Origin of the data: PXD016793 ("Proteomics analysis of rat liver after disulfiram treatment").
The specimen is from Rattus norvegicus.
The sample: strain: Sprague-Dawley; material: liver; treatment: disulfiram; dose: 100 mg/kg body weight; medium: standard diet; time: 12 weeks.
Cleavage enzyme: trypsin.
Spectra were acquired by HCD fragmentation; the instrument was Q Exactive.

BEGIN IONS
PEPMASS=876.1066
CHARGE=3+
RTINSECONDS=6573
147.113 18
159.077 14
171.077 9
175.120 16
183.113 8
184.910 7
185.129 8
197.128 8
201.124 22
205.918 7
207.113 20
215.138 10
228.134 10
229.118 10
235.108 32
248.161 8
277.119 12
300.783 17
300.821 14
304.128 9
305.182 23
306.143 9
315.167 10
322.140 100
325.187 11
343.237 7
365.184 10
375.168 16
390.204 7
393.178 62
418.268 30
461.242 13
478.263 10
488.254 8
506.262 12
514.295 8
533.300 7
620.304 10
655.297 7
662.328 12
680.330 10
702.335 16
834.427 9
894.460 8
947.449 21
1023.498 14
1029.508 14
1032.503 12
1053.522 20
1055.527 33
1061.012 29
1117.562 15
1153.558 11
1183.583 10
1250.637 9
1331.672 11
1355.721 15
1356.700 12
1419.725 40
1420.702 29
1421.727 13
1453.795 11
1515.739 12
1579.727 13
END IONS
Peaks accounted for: 147.113 y1, 248.161 y2, 305.182 y3, 418.268 y4, 533.300 y5, 680.330 y6, 894.460 y8, 1023.498 y9, 1419.725 y12, 1579.727 y13, 947.449 y17^2+, 1032.503 y19^2+, 1061.012 y20^2+, 1117.562 y21^2+, 159.077 b2, 322.140 b3, 393.178 b4, 506.262 b5, 620.304 b7, 201.124 y4-NH3^2+, 662.328 y6-H2O, 1355.721 y12-CH4SO, 1515.739 y13-CH4SO, 304.128 b3-H2O, 375.168 b4-H2O, 488.254 b5-H2O, 365.184 a4, 478.263 a5, 185.129 int(AL), 197.128 int(TL-H2O), 207.113 int(AY-CO), 215.138 int(TL), 228.134 int(LGG), 229.118 int(DL), 235.108 int(AY), 306.143 int(AYA), 315.167 int(K(+57.02)E)
First choice: SAYALGGLGSGIC(+57.02)PNK(+57.02)ETLM(+15.99)DLGTK (prob. 0.40)